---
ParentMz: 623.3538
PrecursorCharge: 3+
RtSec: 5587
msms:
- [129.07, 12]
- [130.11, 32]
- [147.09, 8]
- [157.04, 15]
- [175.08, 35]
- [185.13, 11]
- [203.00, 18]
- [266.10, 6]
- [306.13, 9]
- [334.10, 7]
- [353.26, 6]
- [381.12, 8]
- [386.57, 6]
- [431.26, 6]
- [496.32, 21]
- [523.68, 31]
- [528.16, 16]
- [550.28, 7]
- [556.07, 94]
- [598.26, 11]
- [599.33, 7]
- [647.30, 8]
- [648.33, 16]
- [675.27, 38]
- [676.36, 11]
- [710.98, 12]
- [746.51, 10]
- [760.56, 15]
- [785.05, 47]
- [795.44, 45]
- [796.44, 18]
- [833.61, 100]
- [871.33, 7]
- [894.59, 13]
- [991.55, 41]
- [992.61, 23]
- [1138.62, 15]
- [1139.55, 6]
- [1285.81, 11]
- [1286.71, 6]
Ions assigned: 129.07 [y1-H2O] | 147.09 [y1] | 175.08 [a2] | 185.13 [b2-H2O] | 203.00 [b2] | 496.32 [y8++] | 523.68 [y13+++] | 528.16 [b10-H2O++] | 556.07 [y14+++] | 648.33 [y5] | 785.05 [y13++] | 795.44 [y6] | 796.44 [y6 M+1] | 833.61 [y14++] | 894.59 [y7] | 991.55 [y8] | 992.61 [y8 M+1] | 1138.62 [y9] | 1139.55 [y9 M+1] | 1285.81 [y10] | 1286.71 [y10 M+1]
Best hit: TTPPSVFFPVFVRFVK 99%
Formula: C94H138N20O20
Precursor error: -0.0 ppm
Intensity explained: 73%
From protein: Formin-like protein 2 (Fmnl2, A2APV2)
Protein positions: 963-978
Organism: Mus musculus
Measured neutral mass: 1867.040 Da
Residues whose order the peaks leave open: P4-V6, V12-V15

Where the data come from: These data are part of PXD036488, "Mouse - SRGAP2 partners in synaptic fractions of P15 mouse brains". The sample comes from Mus musculus. Experimental condition: strain: Swiss; material: brain synaptic membrane fraction; time: postnatal day 15; extract: co-immunoprecipitation, on-bead tryptic digest. Digestion of the proteins employed trypsin. The spectra come from Orbitrap Fusion, and fragmentation was by HCD. Fragment masses are of low resolution, good to about 0.5 m/z.